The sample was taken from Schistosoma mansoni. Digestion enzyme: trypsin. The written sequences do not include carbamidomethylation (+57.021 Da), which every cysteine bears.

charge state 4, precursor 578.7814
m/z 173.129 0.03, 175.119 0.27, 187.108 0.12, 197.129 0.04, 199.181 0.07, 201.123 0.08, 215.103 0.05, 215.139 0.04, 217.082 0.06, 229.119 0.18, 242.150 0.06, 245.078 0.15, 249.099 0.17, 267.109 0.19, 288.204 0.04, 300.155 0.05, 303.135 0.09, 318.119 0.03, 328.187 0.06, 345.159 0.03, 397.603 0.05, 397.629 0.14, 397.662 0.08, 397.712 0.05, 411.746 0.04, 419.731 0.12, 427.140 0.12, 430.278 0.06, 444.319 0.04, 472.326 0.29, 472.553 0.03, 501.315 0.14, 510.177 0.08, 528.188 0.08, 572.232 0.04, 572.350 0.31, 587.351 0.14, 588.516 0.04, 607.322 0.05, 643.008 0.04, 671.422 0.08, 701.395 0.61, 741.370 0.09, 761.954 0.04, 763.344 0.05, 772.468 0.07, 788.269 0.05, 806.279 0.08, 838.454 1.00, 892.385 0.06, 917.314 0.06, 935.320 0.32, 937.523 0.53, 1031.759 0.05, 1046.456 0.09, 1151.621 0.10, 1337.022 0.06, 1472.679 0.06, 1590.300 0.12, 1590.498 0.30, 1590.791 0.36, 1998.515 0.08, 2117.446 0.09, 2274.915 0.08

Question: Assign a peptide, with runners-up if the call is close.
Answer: EHCTYDEIIDVVHNDALLR, 0.99

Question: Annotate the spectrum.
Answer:
175.12 → y1
288.20 → y2
472.33 → y4
587.35 → y5
701.40 → y6
838.45 → y7
419.73 → y7²⁺
937.52 → y8
1151.62 → y10
267.11 → b2
427.14 → b3
528.19 → b4
806.28 → b6
935.32 → b7
249.10 → b2-H2O
510.18 → b4-H2O
788.27 → b6-H2O
917.31 → b7-H2O
187.11 → int DV-CO
201.12 → int ID-CO
215.10 → int DV
217.08 → int DE-CO
229.12 → int ID
245.08 → int DE
300.16 → int DAL
328.19 → int IDV

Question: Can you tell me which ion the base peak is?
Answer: The peak at m/z 838.454 is y7: the last 7 residues (HNDALLR), charge 1+.

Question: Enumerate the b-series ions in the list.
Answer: b2, b3, b4, b6 and b7.

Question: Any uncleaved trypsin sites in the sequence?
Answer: There are none.

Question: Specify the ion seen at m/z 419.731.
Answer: The m/z 419.731 peak is y7²⁺, meaning the last 7 residues (HNDALLR), charge 2+.